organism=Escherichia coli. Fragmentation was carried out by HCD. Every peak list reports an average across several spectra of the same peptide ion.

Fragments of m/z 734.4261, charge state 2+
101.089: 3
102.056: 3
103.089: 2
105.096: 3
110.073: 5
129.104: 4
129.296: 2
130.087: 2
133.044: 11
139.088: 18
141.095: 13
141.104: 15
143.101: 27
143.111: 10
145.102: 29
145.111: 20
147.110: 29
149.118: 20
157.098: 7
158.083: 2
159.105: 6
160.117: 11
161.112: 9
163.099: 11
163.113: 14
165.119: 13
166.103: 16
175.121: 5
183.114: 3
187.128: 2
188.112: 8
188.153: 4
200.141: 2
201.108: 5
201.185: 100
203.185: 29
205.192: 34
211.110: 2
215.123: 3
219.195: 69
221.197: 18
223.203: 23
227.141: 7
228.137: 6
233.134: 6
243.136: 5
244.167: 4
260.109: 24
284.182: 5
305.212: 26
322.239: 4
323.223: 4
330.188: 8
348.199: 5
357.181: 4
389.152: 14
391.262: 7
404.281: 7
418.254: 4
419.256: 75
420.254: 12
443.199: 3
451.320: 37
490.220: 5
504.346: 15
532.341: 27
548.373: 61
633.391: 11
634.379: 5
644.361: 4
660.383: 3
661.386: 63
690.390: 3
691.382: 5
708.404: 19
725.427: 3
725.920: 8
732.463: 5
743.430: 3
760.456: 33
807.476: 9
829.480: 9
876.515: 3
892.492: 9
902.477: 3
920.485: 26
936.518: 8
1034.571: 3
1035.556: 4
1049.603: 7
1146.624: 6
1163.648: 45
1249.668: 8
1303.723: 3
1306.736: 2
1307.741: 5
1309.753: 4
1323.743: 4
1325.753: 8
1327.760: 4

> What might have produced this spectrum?
[iTRAQ8plex]-NLEVC[Carbamidomethyl]PK[iTRAQ8plex], confident, 99%

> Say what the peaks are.
451.32 is y1, 548.37 is y2, 708.40 is y3, 807.48 is y4, 936.52 is y5, 1049.60 is y6, 419.26 is b1, 532.34 is b2, 661.39 is b3, 760.46 is b4, 920.49 is b5, 690.39 is y3-H2O, 691.38 is y3-NH3, 644.36 is b3-NH3, 743.43 is b4-NH3, 902.48 is b5-H2O, 391.26 is a1, 504.35 is a2, 633.39 is a3, 732.46 is a4, 892.49 is a5, 725.43 is precursor-H2O²⁺, 725.92 is precursor-NH3²⁺, 389.15 is int. EVC[Carbamidomethyl], 102.06 is imm. E, 133.04 is imm. C(cam), 305.21 is whole tag, 420.25 is b1 13C

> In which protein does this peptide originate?
Acetyl-coenzyme A carboxylase carboxyl transferase subunit beta (accD, P0A9Q5), residues 42 to 48.

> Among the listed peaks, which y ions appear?
y1, y2, y3, y4, y5 and y6.

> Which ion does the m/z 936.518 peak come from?
At m/z 936.518: y5, corresponding to the last 5 residues (EVCPK), charge 1+.